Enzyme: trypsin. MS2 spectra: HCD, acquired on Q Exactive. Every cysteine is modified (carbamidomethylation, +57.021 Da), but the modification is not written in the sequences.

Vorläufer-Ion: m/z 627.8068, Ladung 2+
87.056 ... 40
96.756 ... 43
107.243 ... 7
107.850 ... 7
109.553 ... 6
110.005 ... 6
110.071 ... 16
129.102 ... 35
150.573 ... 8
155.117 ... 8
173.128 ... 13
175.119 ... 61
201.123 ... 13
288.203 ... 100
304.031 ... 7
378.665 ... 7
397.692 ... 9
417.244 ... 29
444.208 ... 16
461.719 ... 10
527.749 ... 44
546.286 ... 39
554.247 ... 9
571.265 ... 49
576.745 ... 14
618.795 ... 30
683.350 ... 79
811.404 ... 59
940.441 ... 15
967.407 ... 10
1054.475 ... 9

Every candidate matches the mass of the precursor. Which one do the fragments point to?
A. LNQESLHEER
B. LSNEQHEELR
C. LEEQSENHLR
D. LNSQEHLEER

B. Tally of matched b and y ions: 3 for A, 12 for B, 4 for C and 5 for D.

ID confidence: confident, 99%
Peaks accounted for: 87.056 -> immonium N | 110.071 -> immonium H | 173.128 -> a2 | 175.119 -> y1 | 201.123 -> b2 | 288.203 -> y2 | 397.692 -> y6-NH3²⁺ | 417.244 -> y3 | 444.208 -> b4 | 461.719 -> y7-H2O²⁺ | 527.749 -> y8²⁺ | 546.286 -> y4 | 571.265 -> y9²⁺ | 618.795 -> parent-H2O²⁺ | 683.350 -> y5 | 811.404 -> y6 | 940.441 -> y7 | 967.407 -> b8